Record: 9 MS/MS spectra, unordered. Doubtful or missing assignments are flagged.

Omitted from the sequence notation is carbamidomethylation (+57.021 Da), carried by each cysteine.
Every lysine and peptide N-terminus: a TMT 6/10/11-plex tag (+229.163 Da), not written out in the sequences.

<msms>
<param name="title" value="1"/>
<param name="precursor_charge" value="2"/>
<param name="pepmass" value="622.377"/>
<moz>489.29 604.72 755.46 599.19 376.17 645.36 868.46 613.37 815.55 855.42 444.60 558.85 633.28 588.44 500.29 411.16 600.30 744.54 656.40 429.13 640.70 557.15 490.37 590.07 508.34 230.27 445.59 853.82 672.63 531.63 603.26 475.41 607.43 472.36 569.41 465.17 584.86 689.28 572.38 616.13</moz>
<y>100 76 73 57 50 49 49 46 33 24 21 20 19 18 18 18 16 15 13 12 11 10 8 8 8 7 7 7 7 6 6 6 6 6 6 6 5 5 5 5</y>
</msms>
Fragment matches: none made
Best candidate: unidentified

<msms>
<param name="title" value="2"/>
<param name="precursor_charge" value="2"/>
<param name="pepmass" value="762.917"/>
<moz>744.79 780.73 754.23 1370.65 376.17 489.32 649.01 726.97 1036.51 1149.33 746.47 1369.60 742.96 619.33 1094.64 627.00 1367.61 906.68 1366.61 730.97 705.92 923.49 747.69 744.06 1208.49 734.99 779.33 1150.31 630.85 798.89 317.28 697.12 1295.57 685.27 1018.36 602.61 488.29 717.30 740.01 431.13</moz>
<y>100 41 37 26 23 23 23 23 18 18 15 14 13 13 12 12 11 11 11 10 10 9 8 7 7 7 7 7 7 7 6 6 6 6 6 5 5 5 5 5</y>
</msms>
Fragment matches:
  376.17 y1
  489.32 y2
  602.61 y3
  746.47 y5
  906.68 y6
  1094.64 y8
  1208.49 y9
  317.28 b1
  431.13 b2
  488.29 b3
  619.33 b4
  779.33 b5
  923.49 b7
  1036.51 b8
  1149.33 b9
  1018.36 b8-H2O
  754.23 precursor-H2O^2
  1150.31 b9+i
Best candidate: SNGMCGSIIK, 99%
Mods: only the fixed ones
Elemental formula: C58[13C]8H115N15[15N]2O19S2
Monoisotopic mass: 1523.8206 Da
Order not shown by the fragments: G6-S7

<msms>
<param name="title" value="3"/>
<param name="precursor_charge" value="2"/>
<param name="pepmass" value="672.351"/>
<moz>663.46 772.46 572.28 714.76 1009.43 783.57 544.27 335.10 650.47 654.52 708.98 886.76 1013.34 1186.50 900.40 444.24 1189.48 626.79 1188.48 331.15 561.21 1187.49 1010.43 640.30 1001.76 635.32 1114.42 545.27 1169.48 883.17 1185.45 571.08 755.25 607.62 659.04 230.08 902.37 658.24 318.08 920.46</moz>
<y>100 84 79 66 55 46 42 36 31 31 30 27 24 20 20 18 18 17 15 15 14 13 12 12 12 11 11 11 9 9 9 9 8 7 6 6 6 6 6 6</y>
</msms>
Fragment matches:
  335.10 y2
  561.21 y4
  772.46 y6
  900.40 y7
  1013.34 y8
  331.15 b1
  444.24 b2
  572.28 b3
  783.57 b5
  1009.43 b7
  1169.48 b8
  318.08 y2-NH3
  658.24 y5-NH3
  755.25 y6-NH3
  544.27 a3
  663.46 precursor-H2O^2
  1010.43 b7+i
Best candidate: TLQPNPECR, 99%
Mods: only the fixed ones
Elemental formula: C53[13C]4H95N16[15N]O18S
Monoisotopic mass: 1342.6866 Da
Order not shown by the fragments: P4-N5, P6-E7

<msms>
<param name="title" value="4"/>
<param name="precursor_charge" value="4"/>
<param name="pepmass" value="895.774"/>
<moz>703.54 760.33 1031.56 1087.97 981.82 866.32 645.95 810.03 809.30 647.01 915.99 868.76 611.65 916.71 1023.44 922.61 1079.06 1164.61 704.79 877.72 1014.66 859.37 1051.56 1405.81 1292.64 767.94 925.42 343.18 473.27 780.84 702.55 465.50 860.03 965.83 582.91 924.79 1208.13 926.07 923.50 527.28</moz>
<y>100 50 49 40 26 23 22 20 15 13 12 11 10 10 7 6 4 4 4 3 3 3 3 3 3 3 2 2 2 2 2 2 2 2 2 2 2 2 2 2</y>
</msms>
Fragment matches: none made
Best candidate: no reliable match

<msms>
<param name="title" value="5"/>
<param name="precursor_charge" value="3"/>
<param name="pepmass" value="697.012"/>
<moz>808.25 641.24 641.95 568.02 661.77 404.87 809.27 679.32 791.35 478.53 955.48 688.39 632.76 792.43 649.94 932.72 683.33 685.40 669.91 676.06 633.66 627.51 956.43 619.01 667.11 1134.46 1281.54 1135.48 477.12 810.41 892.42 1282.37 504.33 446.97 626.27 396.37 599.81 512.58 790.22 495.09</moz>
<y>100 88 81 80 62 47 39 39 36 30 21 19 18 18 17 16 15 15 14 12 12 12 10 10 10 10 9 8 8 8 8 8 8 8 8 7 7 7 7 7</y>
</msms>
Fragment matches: none made
Best candidate: unidentified

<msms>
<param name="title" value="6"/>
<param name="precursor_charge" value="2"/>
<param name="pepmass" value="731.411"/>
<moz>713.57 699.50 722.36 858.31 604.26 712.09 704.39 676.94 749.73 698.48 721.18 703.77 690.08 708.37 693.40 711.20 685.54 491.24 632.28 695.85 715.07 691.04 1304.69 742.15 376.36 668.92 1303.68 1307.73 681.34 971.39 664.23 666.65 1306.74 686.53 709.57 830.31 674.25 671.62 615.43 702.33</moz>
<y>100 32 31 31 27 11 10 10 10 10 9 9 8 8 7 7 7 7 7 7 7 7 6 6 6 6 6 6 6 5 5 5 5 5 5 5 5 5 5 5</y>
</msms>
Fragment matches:
  376.36 y1
  632.28 y3
  858.31 y5
  971.39 y6
  491.24 b2
  604.26 b3
  830.31 b5
  615.43 y3-NH3
  722.36 precursor-H2O^2
Best candidate: CTIPEQQK, 95%
Mods: only the fixed ones
Elemental formula: C57[13C]8H110N14[15N]2O19S
Monoisotopic mass: 1460.8063 Da
Order not shown by the fragments: C1-T2, P4-E5

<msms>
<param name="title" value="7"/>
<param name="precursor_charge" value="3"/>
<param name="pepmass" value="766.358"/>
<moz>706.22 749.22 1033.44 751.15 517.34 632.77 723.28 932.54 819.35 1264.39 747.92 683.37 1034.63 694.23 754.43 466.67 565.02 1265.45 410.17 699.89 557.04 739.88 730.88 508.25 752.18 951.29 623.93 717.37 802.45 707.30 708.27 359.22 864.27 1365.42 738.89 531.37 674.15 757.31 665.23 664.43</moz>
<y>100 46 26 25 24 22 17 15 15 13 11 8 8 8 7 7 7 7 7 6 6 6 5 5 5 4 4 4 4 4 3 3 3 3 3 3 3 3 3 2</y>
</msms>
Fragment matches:
  565.02 y4
  694.23 y5
  751.15 y6
  864.27 y7
  951.29 y8
  1264.39 y11
  632.77 y11^2
  1365.42 y12
  683.37 y12^2
  739.88 y13^2
  706.22 b5
  819.35 b6
  932.54 b7
  1033.44 b8
  517.34 b8^2
  717.37 b12^2
  802.45 b14^2
  730.88 y13-H2O^2
  707.30 b5+i
  752.18 y6+i
  1034.63 b8+i
  1265.45 y11+i
Best candidate: GTNM[Oxidation]GILTPSESLGEDDCR, 99%
Mods: oxidation on M4
Elemental formula: C89[13C]4H154N25[15N]O37S2
Monoisotopic mass: 2296.0514 Da
Order not shown by the fragments: G1-G5, P9-E11, D16-R19

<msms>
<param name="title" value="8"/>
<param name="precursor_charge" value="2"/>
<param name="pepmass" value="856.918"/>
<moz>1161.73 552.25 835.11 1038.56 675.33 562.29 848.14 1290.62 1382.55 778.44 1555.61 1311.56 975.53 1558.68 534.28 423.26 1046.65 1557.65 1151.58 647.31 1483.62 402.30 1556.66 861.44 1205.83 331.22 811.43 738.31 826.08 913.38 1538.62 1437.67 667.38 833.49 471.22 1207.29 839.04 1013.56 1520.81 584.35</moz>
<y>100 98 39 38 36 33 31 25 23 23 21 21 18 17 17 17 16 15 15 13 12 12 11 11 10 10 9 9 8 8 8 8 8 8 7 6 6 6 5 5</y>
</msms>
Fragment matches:
  423.26 y3
  552.25 y4
  667.38 y5
  738.31 y6
  1038.56 y8
  1151.58 y9
  1311.56 y10
  1382.55 y11
  331.22 b1
  402.30 b2
  562.29 b3
  675.33 b4
  861.44 b5
  975.53 b6
  1046.65 b7
  1161.73 b8
  1290.62 b9
  1437.67 b10
  1538.62 b11
  1520.81 b11-H2O
  833.49 a5
  534.28 a3 or y4-H2O
  647.31 a4 or y10-H2O^2
  848.14 precursor-H2O^2
Best candidate: TACIWNADEFTR, 99%
Mods: only the fixed ones
Elemental formula: C72[13C]4H114N19[15N]O23S
Monoisotopic mass: 1711.8191 Da
Order not shown by the fragments: none

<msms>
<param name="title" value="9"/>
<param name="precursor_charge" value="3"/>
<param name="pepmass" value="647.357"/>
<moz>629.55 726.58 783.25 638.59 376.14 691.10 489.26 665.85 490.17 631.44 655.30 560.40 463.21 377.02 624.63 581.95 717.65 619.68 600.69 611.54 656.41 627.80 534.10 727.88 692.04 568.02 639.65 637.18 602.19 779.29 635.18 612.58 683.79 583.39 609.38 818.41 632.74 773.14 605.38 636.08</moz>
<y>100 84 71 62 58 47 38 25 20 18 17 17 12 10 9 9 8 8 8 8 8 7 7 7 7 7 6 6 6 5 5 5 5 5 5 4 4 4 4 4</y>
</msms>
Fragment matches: none made
Best candidate: none found

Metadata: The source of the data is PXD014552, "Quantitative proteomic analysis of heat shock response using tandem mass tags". The sample analysed here came from Saccharomyces cerevisiae. Fragment tolerance: 0.5 m/z.